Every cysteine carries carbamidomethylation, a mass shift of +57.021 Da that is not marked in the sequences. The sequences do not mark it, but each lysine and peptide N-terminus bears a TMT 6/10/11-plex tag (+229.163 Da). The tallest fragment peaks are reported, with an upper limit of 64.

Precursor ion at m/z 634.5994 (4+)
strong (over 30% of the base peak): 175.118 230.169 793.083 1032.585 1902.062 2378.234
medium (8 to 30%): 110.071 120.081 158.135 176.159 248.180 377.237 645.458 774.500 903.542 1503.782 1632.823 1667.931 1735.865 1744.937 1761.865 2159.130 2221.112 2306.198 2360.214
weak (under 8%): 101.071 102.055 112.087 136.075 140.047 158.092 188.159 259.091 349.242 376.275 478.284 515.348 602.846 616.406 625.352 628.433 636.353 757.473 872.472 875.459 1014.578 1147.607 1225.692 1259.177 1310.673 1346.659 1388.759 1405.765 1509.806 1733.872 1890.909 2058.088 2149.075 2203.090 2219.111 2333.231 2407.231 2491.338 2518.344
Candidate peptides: {"FTFQDKYDEEELKR": "confident, 99%"}
PTMs: only the fixed ones | Error: +2.3 ppm | Intensity explained: 52% | Bond coverage: 11 of 13 | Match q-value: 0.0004 | Protein: VWFA domain-containing protein (NEMVEDRAFT_v1g207953, A7S7E3) | Position in protein: 727-740 | Protein's organism: Nematostella vectensis | Neutral mass: 2534.368 Da | Stretches of unproven order: Q4-D5, L12-K13
What each peak is: {"101.071": "immonium Q", "102.055": "immonium E", "112.087": "immonium R-17", "120.081": "immonium F", "136.075": "immonium Y", "158.092": "y1-17", "175.118": "y1", "230.169": "cleaved tag", "259.091": "internal-EE", "349.242": "a1", "377.237": "b1", "478.284": "b2", "515.348": "y2-17", "625.352": "b3", "628.433": "y3-17", "636.353": "internal-DKY", "645.458": "y3", "757.473": "y4-17", "774.500": "y4", "903.542": "y5", "1014.578": "y6-18", "1032.585": "y6", "1147.607": "y7", "1225.692": "b6", "1310.673": "y8", "1388.759": "b7", "1503.782": "b8", "1632.823": "b9", "1667.931": "y9", "1733.872": "a10", "1761.865": "b10", "1890.909": "b11", "2058.088": "y12", "2159.130": "y13"}

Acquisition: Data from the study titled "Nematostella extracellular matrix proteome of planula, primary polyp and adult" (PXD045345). Source species: Nematostella vectensis. Sample conditions: material: decellularized mesoglea (extracellular matrix). Digestion of the proteins employed trypsin. Acquisition instrument: Q Exactive.